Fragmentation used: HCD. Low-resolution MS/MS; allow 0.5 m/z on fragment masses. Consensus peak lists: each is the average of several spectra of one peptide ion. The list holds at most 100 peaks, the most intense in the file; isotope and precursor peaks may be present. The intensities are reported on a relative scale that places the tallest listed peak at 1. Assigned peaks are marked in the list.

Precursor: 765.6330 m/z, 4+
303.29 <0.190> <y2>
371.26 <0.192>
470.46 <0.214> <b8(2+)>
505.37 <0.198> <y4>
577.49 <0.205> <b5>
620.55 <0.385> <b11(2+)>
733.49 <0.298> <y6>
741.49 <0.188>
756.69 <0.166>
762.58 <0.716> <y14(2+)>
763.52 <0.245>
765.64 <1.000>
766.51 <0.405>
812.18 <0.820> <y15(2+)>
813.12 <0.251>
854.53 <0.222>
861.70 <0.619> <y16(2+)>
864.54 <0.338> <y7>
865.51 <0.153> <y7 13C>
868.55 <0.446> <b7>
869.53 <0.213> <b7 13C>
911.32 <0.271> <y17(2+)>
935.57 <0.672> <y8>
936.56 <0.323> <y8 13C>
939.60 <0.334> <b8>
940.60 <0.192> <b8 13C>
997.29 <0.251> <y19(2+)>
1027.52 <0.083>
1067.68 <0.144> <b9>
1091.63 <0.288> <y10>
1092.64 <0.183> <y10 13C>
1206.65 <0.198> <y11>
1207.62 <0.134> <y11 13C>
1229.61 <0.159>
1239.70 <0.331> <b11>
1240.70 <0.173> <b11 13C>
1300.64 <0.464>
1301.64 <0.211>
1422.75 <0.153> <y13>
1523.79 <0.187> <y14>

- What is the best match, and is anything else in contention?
  VLVHQYQAQGDVVVTSEDGVAMVESDRK
Probability correct: 99%
Next best: none close

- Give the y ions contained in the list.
  y2, y4, y6, y7, y8, y10, y11, y13, y14, y15, y16, y17 and y19.

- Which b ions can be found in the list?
  b5, b7, b8, b9 and b11.

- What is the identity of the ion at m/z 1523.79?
  For m/z 1523.79, the assignment is y14: the last 14 residues (TSEDGVAMVESDRK), charge 1+.